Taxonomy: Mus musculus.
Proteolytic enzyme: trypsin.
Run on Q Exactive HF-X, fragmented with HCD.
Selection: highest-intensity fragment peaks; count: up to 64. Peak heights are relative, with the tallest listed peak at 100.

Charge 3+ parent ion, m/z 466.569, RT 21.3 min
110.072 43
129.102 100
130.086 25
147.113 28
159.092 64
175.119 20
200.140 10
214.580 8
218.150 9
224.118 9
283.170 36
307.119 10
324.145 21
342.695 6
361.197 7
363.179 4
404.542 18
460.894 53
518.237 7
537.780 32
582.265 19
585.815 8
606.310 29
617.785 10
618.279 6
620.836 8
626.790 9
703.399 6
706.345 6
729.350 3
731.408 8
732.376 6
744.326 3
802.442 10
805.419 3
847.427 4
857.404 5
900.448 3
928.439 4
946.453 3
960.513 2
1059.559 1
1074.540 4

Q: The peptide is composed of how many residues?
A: The peptide is 11 residues long.

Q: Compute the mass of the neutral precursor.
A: The value is 1396.685 Da, the product of (m/z − 1.00728) and 3.

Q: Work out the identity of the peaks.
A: 110.072 = imm(H); 129.102 = y1-H2O; 130.086 = y1-NH3; 147.113 = y1; 159.092 = imm(W); 200.140 = y2-H2O; 218.150 = y2; 324.145 = b2; 404.542 = y10^3+; 460.894 = p-NH3^3+; 518.237 = b8-NH3^2+; 537.780 = y9^2+; 582.265 = b9-NH3^2+; 606.310 = y10^2+; 617.785 = b10-NH3^2+; 847.427 = y7; 960.513 = y8

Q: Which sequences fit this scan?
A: WHNLSREEQAK (secure, 99%)